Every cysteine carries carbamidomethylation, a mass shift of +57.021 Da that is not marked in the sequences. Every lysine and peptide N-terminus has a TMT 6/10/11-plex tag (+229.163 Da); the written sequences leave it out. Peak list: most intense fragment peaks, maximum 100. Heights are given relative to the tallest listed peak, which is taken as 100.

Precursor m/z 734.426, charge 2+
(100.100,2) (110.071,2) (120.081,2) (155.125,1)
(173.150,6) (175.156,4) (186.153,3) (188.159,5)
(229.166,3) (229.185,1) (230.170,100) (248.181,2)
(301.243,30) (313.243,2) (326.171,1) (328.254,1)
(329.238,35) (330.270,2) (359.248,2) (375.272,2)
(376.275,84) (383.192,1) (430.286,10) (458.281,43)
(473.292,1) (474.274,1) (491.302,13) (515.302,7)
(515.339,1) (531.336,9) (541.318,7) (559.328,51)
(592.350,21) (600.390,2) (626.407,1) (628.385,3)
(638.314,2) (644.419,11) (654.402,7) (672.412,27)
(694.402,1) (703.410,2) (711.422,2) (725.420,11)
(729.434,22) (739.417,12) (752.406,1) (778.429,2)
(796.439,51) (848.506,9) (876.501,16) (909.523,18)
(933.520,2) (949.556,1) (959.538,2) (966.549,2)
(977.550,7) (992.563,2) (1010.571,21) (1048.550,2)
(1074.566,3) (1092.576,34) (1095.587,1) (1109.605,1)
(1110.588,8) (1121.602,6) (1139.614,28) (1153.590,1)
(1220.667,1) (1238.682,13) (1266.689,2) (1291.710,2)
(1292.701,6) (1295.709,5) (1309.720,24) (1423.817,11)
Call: VETIGFTDK
Assignment confidence: 99%
Modified residues: only the fixed ones
Bond coverage: 8 of 8
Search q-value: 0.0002
Protein match: Isoprenyl transferase (uppS, P60476)
Residues: 114-122
Protein's organism: Staphylococcus aureus
Precursor neutral mass: 1466.837 Da
Order not shown by the fragments: none
Ion assignments:
Imm-F	120.081
cleaved tag	230.170
a1	301.243
b1	329.238
y1-17	359.248
y1	376.275
a2	430.286
b2	458.281
y2-18	473.292
y2-17	474.274
y2	491.302
a3	531.336
b3-18	541.318
b3	559.328
y3	592.350
a4	644.419
b4-18	654.402
b4	672.412
b5-18	711.422
precursor-18^2	725.420
b5	729.434
y4	739.417
y5-18	778.429
y5	796.439
a6	848.506
b6	876.501
y6	909.523
a7	949.556
b7-18	959.538
b7	977.550
y7-18	992.563
y7	1010.571
b8-18	1074.566
b8	1092.576
y8-18	1121.602
y8	1139.614

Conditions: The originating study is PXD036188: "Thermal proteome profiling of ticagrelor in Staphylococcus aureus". The sample was obtained from Staphylococcus aureus. The sample: tmt mix: ticagrelor doses and temperatures (2D thermal proteome profiling). Protein cleavage by trypsin. Instrument = Q Exactive.